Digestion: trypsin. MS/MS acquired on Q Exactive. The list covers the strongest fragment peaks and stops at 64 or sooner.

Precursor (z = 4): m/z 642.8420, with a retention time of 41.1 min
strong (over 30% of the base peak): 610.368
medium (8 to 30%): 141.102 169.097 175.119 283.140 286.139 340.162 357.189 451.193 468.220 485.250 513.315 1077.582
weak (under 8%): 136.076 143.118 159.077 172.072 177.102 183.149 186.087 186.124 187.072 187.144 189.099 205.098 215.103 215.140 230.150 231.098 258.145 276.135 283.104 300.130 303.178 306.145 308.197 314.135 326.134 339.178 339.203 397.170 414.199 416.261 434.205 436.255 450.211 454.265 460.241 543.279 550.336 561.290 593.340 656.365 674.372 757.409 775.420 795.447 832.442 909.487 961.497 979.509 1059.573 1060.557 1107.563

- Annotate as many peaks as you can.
  y1 at 175.119, y2 at 303.178, y3 at 416.261, y4 at 513.315, y5 at 610.368, y7 at 795.447, y8 at 909.487, y10 at 1077.582, b2 at 230.150, b4 at 460.241, b5 at 561.290, b6 at 674.372, b7 at 775.420, b8 at 832.442, b9 at 979.509, b10 at 1107.563, y5-NH3 at 593.340, y10-NH3 at 1060.557, b5-H2O at 543.279, b6-H2O at 656.365, b7-H2O at 757.409, b9-H2O at 961.497, internal PA-CO at 141.102, internal TG at 159.077, internal PA at 169.097, internal NG at 172.072, internal GF-CO at 177.102, internal AN at 186.087, internal DA at 187.072, internal TI-CO at 187.144, internal GF at 205.098, internal VD at 215.103, internal TI at 215.140, internal TE at 231.098, internal FQ at 276.135, internal PAN at 283.140, internal VDA at 286.139, internal NGQ at 300.130, internal TGF at 306.145, internal PPI at 308.197, internal PIQ at 339.203, internal PANG at 340.162, internal QVDA at 414.199, internal TGFQ at 434.205, internal QPPI at 436.255, internal PANGQ at 468.220

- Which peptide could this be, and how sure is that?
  {"TKTETITGFQVDAVPANGQPPIQR": "high"}